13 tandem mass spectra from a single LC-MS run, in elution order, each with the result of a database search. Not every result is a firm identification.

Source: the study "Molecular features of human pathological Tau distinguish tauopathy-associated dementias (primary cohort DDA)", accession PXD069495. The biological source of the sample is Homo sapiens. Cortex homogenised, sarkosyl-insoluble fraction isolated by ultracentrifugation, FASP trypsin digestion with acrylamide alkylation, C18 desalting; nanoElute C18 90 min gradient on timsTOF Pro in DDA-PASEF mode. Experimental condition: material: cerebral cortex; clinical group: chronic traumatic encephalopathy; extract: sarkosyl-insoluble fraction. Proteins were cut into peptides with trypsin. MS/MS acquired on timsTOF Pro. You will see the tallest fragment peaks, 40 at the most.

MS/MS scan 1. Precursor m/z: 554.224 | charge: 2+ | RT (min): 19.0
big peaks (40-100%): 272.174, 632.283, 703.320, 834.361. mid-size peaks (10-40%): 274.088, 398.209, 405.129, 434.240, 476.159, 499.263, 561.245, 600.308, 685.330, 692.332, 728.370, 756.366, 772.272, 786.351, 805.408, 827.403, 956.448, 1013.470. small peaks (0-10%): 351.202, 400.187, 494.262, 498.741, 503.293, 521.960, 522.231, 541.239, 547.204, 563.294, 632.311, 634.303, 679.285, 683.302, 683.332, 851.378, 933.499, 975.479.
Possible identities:
1. (+27.99)-NMMAAC(+71.04)DPR: 90%
Mods: formylation on the N-terminus and propionamide on C6
Share of listed intensity explained: 51%
Bond coverage: 5 of 8
Order not shown by the fragments: N1-M2, C6-D7, P8-R9
Fragment ions:
703.320: y6+
272.174: y2+
632.283: y5+
834.361: y7+
561.245: y4+
274.088: b2+
405.129: b3+
476.159: b4+
547.204: b5+

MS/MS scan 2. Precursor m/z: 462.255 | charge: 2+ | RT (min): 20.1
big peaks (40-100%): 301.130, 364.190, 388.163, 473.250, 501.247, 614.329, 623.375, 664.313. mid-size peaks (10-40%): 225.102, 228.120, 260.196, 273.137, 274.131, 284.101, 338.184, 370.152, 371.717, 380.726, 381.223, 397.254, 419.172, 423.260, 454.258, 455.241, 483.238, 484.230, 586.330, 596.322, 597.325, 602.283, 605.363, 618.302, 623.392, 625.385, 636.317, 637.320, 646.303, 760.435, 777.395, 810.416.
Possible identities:
1. YHSLYLK: 99%
Mods: none
Share of listed intensity explained: 67%
Bond coverage: 6 of 6
Source protein: Large ribosomal subunit protein eL19 (RPL19, P84098)
Taxon: Homo sapiens
Cleavage: one end was not made by the enzyme
Order not shown by the fragments: none
Fragment ions:
623.375: y5+
501.247: b4+
388.163: b3+
301.130: b2+
364.190: int. SLY
664.313: b5+
473.250: a4+
483.238: b4-H2O+
423.260: y3+
371.717: y6-H2O++
380.726: y6++
646.303: b5-H2O+
370.152: b3-H2O+
760.435: y6+
338.184: int. HSL
260.196: y2+
605.363: y5-H2O+
273.137: a2+
636.317: a5+
777.395: b6+

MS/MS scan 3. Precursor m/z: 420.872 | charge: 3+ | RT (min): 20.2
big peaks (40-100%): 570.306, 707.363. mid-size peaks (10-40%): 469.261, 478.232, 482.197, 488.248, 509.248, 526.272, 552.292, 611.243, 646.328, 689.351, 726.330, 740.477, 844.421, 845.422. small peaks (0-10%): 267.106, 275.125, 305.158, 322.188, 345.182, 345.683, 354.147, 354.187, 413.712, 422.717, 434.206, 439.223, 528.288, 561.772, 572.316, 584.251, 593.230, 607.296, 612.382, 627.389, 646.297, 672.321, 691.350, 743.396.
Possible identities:
1. C(+71.04)IEHHTFFR: 99%
Mods: propionamide on C1
Share of listed intensity explained: 55%
Bond coverage: 5 of 8
Source protein: Band 4.1-like protein 1 (EPB41L1, Q9H4G0)
Taxon: Homo sapiens
Cleavage: one end was not made by the enzyme
Order not shown by the fragments: C1-E3, F8-R9
Fragment ions:
707.363: y5+
570.306: y4+
689.351: y5-H2O+
469.261: y3+
478.232: y7-H2O++
552.292: y4-H2O+
844.421: y6+
422.717: y6++
354.187: y5++
413.712: y6-H2O++
322.188: y2+
305.158: y2-NH3+
275.125: int. HH
345.182: y5-H2O++

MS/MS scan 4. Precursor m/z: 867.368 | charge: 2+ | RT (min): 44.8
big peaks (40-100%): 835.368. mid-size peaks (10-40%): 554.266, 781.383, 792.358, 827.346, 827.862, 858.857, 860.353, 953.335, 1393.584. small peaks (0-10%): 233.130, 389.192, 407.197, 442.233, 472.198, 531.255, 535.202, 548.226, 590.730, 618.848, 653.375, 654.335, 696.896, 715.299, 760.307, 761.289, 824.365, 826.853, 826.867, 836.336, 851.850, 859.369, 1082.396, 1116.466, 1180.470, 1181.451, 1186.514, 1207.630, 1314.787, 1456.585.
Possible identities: none found

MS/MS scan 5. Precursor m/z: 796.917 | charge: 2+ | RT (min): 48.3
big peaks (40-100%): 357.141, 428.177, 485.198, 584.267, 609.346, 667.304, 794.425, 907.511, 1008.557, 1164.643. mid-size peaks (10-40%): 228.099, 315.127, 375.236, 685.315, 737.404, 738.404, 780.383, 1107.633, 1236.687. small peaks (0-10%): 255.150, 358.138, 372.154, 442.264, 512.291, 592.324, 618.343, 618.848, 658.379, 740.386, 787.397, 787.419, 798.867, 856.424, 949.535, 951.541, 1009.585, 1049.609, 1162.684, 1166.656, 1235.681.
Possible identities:
1. (+43.01)-AGGEAGVTLGQPHLSR: 65%
Fragment ions:
1008.557: y9+
609.346: y5+
794.425: y7+
1164.643: y11+
907.511: y8+
1107.633: y10+
737.404: y6+
1236.687: y12+ M+1
315.127: int. GGEA
375.236: y3+
618.848: y12++ M+1
1235.681: y12+
358.138: b4+
592.324: y5-NH3+
856.424: b10+
618.343: y12++
512.291: y4+

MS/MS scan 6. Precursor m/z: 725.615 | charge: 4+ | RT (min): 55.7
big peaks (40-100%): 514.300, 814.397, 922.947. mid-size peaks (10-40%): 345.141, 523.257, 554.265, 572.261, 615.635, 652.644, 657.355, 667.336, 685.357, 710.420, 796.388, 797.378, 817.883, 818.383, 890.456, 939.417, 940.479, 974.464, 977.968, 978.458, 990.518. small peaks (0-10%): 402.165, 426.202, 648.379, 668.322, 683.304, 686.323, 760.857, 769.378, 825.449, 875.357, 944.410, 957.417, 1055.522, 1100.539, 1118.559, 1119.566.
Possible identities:
1. TQDGVALEIQPLNSQ(+0.98)EGIDNEEKDKK: 60%
2. TQDGVALEIQPLN(+0.98)SQEGIDNEEKDKK: 20%
3. TQDGVALEIQPLNSQEGIDN(+0.98)EEKDKK: 5%
Source protein: Plasma membrane calcium-transporting ATPase 4 (ATP2B4, P23634)
Taxon: Homo sapiens
Fragment ions, taking the likeliest candidate:
922.947: y16++
814.397: b8+
615.635: y16+++
572.261: b6+
554.265: b6-H2O+
685.357: b7+
796.388: b8-H2O+
667.336: b7-H2O+
890.456: y7+
978.458: y17-NH3++
818.383: y14++ M+1
797.378: b8-NH3+
345.141: b3+
657.355: a7+
817.883: y14++
977.968: y17-H2O++
1119.566: y9+ M+1
760.857: y13++
1118.559: y9+
402.165: b4+
668.322: b7-NH3+
1055.522: b10+
1100.539: y9-H2O+

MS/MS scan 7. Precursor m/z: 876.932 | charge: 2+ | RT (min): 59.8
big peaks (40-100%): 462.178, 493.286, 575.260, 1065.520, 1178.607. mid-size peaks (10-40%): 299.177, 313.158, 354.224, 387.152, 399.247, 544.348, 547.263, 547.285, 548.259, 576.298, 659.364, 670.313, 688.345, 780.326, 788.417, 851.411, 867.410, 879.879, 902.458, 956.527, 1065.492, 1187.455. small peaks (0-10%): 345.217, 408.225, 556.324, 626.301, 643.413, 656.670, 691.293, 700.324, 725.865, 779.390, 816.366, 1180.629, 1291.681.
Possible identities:
1. RGPC(+47.98)IIYNEDNGIIK: 85%
Mods: trioxidation on C4
Share of listed intensity explained: 50%
Bond coverage: 6 of 14
Source protein: Large ribosomal subunit protein uL4 (RPL4, P36578)
Taxon: Homo sapiens
Order not shown by the fragments: R1-C4, E9-D10, N11-K15
Fragment ions:
575.260: b5+
1178.607: y10+
462.178: b4+
1065.520: y9+
688.345: b6+
902.458: y8+
547.263: a5+
788.417: y7+
544.348: y5+
851.411: b7+
1291.681: y11+

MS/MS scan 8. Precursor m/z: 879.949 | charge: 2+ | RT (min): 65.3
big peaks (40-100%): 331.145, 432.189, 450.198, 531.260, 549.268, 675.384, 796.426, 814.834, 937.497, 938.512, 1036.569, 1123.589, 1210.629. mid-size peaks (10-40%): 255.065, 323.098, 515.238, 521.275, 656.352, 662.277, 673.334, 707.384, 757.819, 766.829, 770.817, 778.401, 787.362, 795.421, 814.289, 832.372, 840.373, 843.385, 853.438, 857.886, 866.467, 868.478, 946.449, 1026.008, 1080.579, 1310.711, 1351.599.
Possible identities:
1. NSFTVSSVAAPSWLHR: 90%
Mods: none
Share of listed intensity explained: 44%
Bond coverage: 7 of 15
Source protein: Vigilin (HDLBP, Q00341)
Taxon: Homo sapiens
Cleavage: one end was not made by the enzyme
Order not shown by the fragments: N1-T4, P11-R16
Fragment ions:
432.189: b4-H2O+
1036.569: y9+
531.260: b5-H2O+
1123.589: y10+
937.497: y8+
1210.629: y11+
549.268: b5+
450.198: b4+
331.145: b3-H2O+
795.421: y6+
778.401: y6-NH3+
866.467: y7+
946.449: b10-H2O+

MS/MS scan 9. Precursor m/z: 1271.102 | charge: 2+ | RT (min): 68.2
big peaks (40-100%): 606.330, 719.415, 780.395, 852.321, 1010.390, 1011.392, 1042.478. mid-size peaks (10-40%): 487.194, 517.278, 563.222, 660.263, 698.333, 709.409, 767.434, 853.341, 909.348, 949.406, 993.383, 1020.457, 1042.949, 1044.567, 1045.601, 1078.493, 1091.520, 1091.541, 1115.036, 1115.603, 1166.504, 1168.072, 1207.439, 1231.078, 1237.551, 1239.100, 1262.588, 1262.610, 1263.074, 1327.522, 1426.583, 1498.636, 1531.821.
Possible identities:
1. GDVM(+15.99)STAC(+71.04)GTPGYVAPEVLAQKPY: 90%
Mods: oxidation on M4 and propionamide on C8
Share of listed intensity explained: 52%
Bond coverage: 8 of 23
Source protein: Calcium/calmodulin-dependent protein kinase type 1D (CAMK1D, Q8IU85)
Taxon: Homo sapiens
Cleavage: one end was not made by the enzyme
Order not shown by the fragments: G1-C8, P11-Y13, P16-V18, A20-Y24
Fragment ions:
1011.392: b10+ M+1
1010.390: b10+
719.415: y6+
852.321: b8+
606.330: y5+
1115.603: y10+
909.348: b9+
1327.522: b13+
660.263: b7-H2O+
517.278: y4-H2O+
1426.583: b14+
1531.821: y14+
1262.588: prec-NH3++
1239.100: prec-CH4SO++
1044.567: y9+

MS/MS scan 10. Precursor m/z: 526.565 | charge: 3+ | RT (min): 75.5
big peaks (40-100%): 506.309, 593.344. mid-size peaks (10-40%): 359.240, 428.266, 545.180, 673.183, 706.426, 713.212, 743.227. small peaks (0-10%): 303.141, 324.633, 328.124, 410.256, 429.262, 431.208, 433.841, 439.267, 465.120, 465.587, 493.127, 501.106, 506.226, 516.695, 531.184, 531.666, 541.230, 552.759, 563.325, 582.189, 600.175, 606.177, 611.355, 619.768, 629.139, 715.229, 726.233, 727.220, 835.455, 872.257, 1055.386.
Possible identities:
1. GSVPYDAELSFALR with an iron(III) ion in place of three protons (+52.911 Da) (unlocalised): 40%
Fragment ions:
593.344: y5+
506.309: y4+
743.227: b7+
706.426: y6+
359.240: y3+
715.229: a7+
835.455: y7+
872.257: b8+
629.139: int. PYD(+52.91)AE

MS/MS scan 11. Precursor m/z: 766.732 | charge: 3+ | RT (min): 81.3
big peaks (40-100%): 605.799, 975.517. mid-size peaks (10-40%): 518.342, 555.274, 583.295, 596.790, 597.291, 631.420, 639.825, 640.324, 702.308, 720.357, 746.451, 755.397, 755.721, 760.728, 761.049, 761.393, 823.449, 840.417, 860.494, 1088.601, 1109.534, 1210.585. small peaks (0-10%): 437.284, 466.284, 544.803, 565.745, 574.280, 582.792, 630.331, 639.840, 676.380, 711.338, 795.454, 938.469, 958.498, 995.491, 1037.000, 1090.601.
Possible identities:
1. AVGNLRKC(+71.04)STSSLLEAC(+71.04)TFR: 25%
Fragment ions:
597.291: y4+
761.049: prec-NH3+++
760.728: prec-H2O+++
938.469: b17++

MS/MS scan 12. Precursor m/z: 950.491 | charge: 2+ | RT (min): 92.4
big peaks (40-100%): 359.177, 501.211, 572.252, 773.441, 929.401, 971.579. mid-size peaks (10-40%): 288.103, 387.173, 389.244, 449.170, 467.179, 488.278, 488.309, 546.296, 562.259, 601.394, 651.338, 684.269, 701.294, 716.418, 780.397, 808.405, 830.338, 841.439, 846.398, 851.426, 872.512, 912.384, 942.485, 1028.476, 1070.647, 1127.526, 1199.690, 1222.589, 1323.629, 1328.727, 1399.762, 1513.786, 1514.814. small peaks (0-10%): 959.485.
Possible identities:
1. (+27.99)-MQVNAEEVVVGDLVEIK: 90%
Mods: formylation on the N-terminus
Share of listed intensity explained: 75%
Bond coverage: 13 of 16
Source protein: Sodium/potassium-transporting ATPase subunit alpha-3 (ATP1A3, P13637)
Taxon: Homo sapiens
Order not shown by the fragments: M1-Q2, E15-K17
Fragment ions:
773.441: y7+
572.252: b5+
971.579: y9+
359.177: a3+
501.211: b4+
929.401: b8+
701.294: b6+
1028.476: b9+
872.512: y8+
387.173: b3+
830.338: b7+
488.309: y4+
1399.762: y13+
1328.727: y12+
1199.690: y11+
1070.647: y10+
389.244: y3+
601.394: y5+
684.269: b6-NH3+
1127.526: b10+
716.418: y6+
912.384: b8-NH3+
288.103: b2+

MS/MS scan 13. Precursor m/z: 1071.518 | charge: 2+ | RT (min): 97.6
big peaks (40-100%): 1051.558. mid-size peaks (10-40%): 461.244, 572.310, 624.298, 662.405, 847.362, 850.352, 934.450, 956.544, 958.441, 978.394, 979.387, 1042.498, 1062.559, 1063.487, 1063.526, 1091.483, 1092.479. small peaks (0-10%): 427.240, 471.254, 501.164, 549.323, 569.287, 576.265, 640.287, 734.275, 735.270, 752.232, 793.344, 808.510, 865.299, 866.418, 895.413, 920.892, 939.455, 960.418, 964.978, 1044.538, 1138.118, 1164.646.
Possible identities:
1. IMDSC(+71.04)DELIPEYLNFIR: 90%
Mods: propionamide on C5
Share of listed intensity explained: 39%
Bond coverage: 5 of 16
Source protein: Heat shock protein HSP 90-beta (HSP90AB1, P08238)
Taxon: Homo sapiens
Cleavage: one end was not made by the enzyme
Order not shown by the fragments: I1-E7, P10-Y12, N14-R17
Fragment ions:
1051.558: y8+
1092.479: b9+ M+1
1091.483: b9+
978.394: b8+
1063.487: a9+
662.405: y5+
865.299: b7+
1164.646: y9+
549.323: y4+